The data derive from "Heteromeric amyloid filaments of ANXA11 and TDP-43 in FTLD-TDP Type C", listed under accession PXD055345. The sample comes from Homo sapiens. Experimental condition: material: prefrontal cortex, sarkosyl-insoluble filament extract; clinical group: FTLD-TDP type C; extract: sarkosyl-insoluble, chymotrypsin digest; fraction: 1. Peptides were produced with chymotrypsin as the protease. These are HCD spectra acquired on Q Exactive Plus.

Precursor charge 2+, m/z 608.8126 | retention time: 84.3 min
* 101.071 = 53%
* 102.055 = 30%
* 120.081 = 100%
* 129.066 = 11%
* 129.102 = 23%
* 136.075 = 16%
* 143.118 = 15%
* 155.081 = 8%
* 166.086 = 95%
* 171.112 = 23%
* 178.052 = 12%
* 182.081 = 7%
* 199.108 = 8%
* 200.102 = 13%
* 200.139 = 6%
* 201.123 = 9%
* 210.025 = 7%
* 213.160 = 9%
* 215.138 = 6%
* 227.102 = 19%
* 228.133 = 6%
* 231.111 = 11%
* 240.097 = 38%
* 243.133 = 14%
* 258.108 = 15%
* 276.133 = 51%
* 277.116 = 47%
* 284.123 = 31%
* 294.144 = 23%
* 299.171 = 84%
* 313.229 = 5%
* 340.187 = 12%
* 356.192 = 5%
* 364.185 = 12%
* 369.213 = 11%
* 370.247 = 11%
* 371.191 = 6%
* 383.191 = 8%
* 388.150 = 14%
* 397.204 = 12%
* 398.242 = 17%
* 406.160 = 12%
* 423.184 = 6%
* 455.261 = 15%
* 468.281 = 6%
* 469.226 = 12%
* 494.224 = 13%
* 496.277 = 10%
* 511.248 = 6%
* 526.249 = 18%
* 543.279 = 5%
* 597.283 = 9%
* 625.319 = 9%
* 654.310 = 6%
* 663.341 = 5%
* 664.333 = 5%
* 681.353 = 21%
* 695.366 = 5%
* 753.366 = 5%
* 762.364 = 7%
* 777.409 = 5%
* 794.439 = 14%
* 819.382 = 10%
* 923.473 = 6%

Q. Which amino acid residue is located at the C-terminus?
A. It is phenylalanine (F).

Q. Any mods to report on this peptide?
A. Modifications to report: none.

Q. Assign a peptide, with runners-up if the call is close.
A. VAQVGPEIEQF
Match confidence: very strong, 99%

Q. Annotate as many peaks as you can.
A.
ion	m/z
imm F	120.08
y1	166.09
b3	299.17
imm Q	101.07
y2-H2O	276.13
y2-NH3	277.12
internal EQ-H2O	240.10
internal GPE	284.12
imm E	102.06
y2	294.14
b2	171.11
b7	681.35
internal PE	227.10
b4	398.24
a2	143.12
b5	455.26
internal EQ	258.11
internal EI	243.13
b8	794.44
internal AQ	200.10
internal PEI	340.19
internal PEIE	469.23
internal GPEI	397.20
y3-NH3	406.16
a4	370.25
y7	819.38
internal PEIEQ	597.28
internal VGPE	383.19
internal PE-CO	199.11
internal GP	155.08
y6	762.36
b9	923.47
internal QV	228.13
internal QV-CO	200.14
internal IEQ	371.19
internal EI-CO	215.14
y3	423.18
internal AQVG	356.19
b8-NH3	777.41
b7-H2O	663.34
b7-NH3	664.33

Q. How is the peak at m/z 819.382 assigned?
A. m/z 819.382 represents y7, namely the last 7 residues (GPEIEQF), charge 1+.

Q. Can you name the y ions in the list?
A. y1, y2, y3, y6 and y7.

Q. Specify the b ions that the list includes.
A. b2, b3, b4, b5, b7, b8 and b9.